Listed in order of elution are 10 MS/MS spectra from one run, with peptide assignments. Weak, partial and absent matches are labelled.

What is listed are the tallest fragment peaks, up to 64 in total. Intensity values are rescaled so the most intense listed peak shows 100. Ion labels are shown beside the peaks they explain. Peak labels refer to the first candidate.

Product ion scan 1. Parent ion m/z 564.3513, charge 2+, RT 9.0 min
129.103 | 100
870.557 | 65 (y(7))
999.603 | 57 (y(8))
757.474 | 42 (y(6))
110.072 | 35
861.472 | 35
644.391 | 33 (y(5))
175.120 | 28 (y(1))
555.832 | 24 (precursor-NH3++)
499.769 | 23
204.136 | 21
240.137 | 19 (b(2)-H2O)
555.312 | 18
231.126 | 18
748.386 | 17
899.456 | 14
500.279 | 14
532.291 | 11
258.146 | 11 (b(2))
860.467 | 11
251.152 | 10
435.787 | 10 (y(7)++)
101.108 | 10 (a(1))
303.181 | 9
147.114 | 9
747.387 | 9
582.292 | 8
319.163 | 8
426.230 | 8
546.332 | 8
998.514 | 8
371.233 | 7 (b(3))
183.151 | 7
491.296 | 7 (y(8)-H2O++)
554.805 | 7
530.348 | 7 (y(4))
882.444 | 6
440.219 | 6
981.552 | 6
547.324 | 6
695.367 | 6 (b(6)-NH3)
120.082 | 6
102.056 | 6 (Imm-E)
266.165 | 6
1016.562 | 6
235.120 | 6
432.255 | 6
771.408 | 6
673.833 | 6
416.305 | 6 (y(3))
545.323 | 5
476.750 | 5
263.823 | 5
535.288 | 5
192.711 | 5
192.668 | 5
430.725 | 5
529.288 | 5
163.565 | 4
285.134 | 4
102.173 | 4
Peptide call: KELLNNLKR [0.99]
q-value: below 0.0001

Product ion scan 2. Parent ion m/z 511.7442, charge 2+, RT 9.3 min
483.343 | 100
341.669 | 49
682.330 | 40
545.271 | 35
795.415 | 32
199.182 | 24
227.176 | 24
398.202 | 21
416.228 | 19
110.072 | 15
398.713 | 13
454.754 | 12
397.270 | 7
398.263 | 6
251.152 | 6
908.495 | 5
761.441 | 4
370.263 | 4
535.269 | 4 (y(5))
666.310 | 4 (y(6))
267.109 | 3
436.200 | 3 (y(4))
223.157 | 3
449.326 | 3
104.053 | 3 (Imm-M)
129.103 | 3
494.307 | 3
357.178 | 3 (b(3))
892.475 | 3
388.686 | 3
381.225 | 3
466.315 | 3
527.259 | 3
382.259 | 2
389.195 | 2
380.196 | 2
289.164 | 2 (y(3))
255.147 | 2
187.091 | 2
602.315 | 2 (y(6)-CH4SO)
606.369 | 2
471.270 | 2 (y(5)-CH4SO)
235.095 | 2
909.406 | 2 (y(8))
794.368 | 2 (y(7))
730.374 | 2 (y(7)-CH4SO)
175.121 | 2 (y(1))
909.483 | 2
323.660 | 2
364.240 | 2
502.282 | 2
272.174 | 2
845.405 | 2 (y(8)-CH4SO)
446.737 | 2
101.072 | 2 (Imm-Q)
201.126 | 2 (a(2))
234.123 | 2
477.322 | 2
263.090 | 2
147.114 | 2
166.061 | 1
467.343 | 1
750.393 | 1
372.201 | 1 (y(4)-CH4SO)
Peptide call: LDQMVM[Oxidation]GGR [0.90]
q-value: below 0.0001
Probable second peptide in the scan: ILLHEGSPR/2 at m/z 511.30, with b(2) (227.176), y(2) (272.174), y(4) (416.228), b(4) (477.322), y(5) (545.271), b(5) (606.369), y(6) (682.330), y(7) (795.415)

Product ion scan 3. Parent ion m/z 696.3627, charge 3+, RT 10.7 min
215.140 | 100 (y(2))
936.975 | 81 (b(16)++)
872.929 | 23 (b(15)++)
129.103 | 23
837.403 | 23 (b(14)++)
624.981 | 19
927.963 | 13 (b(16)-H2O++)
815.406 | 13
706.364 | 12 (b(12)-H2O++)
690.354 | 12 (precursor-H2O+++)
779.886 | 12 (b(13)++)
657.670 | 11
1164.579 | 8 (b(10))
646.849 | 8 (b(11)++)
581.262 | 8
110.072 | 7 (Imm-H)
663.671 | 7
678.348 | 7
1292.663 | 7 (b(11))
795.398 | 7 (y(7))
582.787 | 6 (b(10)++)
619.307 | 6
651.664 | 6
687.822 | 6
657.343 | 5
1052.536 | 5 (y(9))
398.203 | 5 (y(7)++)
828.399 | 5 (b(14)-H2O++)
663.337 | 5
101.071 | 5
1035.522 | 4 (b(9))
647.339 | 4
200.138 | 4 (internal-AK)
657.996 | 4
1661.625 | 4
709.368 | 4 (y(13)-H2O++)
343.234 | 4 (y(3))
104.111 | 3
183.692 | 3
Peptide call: KDHDRVANVEKHEDAKPV [0.90]
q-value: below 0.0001

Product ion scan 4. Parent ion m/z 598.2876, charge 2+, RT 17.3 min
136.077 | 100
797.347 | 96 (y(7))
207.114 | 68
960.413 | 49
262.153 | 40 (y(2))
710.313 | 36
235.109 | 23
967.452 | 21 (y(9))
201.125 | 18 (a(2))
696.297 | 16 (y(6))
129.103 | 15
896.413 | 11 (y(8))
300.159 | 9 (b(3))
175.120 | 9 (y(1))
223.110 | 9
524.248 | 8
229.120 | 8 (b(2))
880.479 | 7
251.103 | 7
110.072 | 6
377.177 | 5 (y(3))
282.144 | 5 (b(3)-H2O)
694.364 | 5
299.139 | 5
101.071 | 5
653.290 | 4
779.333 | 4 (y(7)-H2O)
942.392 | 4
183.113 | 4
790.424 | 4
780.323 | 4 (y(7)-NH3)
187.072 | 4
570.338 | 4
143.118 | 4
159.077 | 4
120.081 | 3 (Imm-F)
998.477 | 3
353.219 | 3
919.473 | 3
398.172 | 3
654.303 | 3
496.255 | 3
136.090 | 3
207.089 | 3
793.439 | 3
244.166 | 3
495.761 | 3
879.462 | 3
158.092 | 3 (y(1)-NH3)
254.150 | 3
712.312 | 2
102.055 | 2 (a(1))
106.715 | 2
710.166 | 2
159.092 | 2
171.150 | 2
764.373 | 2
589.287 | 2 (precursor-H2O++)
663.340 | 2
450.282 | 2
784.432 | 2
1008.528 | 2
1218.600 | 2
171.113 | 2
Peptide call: EVAVTGFDDSR [0.95]
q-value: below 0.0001
Probable second peptide in the scan: AYYSGEFDSR/2 at m/z 597.76, with b(2) (235.109), b(3) (398.172), y(4) (524.248), y(5) (653.290), y(6) (710.313), y(8) (960.413)

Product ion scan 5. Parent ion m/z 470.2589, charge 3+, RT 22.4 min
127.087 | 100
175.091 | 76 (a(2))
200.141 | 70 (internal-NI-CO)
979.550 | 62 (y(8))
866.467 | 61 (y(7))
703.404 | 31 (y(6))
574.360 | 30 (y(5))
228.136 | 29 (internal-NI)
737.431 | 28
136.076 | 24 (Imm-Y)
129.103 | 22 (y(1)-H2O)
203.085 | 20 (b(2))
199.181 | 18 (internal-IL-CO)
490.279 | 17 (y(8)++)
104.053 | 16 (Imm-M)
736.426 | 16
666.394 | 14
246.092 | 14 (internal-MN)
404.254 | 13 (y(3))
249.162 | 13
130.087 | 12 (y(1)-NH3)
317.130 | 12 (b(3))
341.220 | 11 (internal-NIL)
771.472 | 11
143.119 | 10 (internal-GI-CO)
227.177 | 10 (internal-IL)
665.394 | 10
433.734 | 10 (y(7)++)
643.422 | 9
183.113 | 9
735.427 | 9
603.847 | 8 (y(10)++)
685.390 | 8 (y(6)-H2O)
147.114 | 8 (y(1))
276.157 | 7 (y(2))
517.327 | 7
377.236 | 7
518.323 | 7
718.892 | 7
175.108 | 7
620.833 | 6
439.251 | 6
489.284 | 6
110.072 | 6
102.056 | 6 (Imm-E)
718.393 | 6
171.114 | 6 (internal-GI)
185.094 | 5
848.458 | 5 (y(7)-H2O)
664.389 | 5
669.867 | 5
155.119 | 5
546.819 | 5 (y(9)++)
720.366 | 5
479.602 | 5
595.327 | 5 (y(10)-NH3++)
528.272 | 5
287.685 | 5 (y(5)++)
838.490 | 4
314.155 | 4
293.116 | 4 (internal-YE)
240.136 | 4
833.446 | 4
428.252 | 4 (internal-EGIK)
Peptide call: AMNILYEGIKEK [0.99]
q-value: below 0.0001

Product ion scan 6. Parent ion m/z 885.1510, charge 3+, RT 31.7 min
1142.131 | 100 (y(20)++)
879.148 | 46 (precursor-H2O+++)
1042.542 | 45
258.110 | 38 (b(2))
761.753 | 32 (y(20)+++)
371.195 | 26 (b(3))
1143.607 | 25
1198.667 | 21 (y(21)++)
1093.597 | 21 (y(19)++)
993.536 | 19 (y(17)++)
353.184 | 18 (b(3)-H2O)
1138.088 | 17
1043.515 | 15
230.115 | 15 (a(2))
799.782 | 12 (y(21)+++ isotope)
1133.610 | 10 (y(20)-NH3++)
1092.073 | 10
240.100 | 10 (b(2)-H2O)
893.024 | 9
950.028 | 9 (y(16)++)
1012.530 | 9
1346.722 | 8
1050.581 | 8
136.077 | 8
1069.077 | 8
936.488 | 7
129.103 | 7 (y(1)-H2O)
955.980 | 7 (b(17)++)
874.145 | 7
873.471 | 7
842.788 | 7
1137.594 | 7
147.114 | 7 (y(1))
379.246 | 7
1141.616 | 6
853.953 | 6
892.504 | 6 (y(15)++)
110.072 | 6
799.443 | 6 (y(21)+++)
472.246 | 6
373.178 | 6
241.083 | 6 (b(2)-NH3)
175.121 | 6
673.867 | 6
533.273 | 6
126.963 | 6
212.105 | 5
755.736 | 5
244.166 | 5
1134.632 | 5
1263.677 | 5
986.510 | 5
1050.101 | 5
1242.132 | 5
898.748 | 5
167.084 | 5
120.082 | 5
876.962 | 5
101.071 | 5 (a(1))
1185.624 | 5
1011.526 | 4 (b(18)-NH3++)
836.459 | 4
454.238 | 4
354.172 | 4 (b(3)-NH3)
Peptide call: QELPSLSDISERQAENLKNQLIK [0.90]
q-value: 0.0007

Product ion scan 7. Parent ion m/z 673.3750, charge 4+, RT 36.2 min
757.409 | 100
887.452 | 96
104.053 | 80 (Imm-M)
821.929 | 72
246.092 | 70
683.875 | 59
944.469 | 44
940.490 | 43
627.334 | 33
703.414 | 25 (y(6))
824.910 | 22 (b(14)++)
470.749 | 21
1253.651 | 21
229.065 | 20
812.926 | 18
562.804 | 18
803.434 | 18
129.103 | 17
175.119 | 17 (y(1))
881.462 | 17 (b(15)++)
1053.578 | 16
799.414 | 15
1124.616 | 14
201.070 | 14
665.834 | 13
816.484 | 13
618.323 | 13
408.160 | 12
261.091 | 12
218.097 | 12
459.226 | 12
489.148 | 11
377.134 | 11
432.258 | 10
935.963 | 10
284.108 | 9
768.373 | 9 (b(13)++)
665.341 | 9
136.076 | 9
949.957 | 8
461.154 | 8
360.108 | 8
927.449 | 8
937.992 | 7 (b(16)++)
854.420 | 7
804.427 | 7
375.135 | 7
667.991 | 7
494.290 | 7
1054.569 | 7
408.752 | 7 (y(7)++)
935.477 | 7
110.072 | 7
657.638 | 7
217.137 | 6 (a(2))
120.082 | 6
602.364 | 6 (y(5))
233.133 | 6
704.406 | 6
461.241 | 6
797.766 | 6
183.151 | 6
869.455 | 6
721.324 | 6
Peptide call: MLM[Oxidation]TKDDLTRDQALLLLTDLAKR [0.45]; or M[Oxidation]LMTKDDLTRDQALLLLTDLAKR [0.45]
The doubt is over which residue is modified.
Probable second peptide in the scan: MNMEFIEAIHELEKER/3 at m/z 673.66, with b(2) (246.092), b(3) (377.134), y(3) (432.258), y(6) (803.434), y(7) (940.490), y(8) (1053.578), y(9) (1124.616), y(10) (1253.651)

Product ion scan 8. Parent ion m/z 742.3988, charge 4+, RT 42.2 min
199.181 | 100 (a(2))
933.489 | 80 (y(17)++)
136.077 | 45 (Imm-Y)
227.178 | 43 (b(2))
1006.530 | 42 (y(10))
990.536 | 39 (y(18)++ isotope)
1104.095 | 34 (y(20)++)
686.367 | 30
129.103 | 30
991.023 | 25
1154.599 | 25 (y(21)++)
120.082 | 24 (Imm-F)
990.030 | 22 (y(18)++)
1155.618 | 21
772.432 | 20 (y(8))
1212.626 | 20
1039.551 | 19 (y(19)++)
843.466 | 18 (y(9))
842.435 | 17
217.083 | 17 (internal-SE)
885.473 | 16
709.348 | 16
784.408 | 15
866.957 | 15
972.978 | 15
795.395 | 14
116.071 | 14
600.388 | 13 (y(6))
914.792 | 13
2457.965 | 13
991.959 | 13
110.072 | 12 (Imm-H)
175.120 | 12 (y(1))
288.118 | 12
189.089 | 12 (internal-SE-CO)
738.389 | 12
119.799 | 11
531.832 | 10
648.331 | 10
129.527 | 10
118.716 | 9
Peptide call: LISETDTEVLPHLVEHFYAGDLAAAVR [0.90]
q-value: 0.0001

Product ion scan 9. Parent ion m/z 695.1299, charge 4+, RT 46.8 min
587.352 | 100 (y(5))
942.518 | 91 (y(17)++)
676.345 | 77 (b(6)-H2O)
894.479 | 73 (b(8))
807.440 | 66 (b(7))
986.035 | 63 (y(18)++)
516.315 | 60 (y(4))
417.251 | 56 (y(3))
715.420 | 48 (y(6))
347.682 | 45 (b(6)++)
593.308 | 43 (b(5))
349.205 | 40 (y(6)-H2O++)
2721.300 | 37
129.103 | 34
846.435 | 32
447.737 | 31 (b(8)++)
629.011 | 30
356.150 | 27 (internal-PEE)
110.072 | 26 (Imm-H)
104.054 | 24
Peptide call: HIDLNTLSPEEIAKEITSAQAVLER [0.90]
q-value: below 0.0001

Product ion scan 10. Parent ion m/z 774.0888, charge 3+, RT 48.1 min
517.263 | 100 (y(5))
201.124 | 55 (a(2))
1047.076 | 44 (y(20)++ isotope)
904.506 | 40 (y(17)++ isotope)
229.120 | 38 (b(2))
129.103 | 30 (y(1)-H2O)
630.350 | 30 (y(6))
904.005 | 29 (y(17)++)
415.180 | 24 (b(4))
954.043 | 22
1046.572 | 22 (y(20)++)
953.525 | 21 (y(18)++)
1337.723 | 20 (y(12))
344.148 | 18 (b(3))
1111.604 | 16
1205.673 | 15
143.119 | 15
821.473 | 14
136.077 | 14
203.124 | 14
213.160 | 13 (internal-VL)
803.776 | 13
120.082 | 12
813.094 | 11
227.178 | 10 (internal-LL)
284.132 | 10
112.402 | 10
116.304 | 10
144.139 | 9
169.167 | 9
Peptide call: VEDAVGSVLLHDLTQILPGESK [0.90]
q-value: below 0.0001

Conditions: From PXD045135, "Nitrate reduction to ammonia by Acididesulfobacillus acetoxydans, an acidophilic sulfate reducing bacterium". Sample species: Acididesulfobacillus acetoxydans. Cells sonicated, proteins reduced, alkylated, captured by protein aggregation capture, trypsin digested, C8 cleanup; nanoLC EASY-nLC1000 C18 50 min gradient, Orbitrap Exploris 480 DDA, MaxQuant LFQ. Experimental condition: strain: DSM 29876; material: cells; medium: anoxic basal medium with glycerol and yeast extract; time: mid-exponential phase; treatment: nitrate as electron acceptor (20 mM nitrate). The protease used was trypsin. Acquisition: HCD on Orbitrap Exploris 480.